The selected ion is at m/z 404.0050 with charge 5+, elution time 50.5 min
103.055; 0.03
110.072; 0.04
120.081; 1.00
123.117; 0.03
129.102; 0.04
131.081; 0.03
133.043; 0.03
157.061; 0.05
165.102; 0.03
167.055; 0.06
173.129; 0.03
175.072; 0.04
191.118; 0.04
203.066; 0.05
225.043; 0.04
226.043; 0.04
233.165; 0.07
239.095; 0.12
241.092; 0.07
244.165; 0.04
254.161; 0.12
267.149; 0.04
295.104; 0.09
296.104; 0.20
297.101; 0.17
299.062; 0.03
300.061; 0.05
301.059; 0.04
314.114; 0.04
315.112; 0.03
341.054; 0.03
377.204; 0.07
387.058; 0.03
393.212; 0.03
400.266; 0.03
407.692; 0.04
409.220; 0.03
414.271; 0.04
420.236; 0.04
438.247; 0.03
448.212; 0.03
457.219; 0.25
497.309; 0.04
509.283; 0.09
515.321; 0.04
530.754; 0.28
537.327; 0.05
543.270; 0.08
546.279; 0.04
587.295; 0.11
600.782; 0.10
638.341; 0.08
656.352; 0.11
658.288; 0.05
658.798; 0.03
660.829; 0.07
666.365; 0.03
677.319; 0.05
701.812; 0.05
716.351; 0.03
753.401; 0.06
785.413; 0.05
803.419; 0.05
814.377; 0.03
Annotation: 110.072 [imm H]; 120.081 [imm F]; 407.692 [y6++]; 409.220 [y3]; 414.271 [b4]; 497.309 [b5-H2O]; 515.321 [b5]; 543.270 [y9++]; 546.279 [y4]; 600.782 [y10++]; 677.319 [y5]; 701.812 [y12++]; 814.377 [y6]
Candidate sequences:
#1 KVSVTVSDDGTLHMHFSR (confidence 99%)
Modifications: none
Elemental formula: C86H138N26O28S
Intensity explained: 33%
Cleavages seen: 9 of 17
Organism: Homo sapiens
Measured neutral mass: 2014.989 Da
Order not fixed by the main ion series: K1-V4, S7-D8, G10-L12, F16-R18

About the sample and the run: The sample was taken from Homo sapiens. Sample conditions: strain: Jurkat; extract: K-GG peptide immunoprecipitation; method: SILAC triple labelling (light/medium/heavy), basic reversed-phase fractionation; fraction: basic reversed-phase fraction 3. Peptides were generated by digestion with trypsin. The fragmentation method was HCD.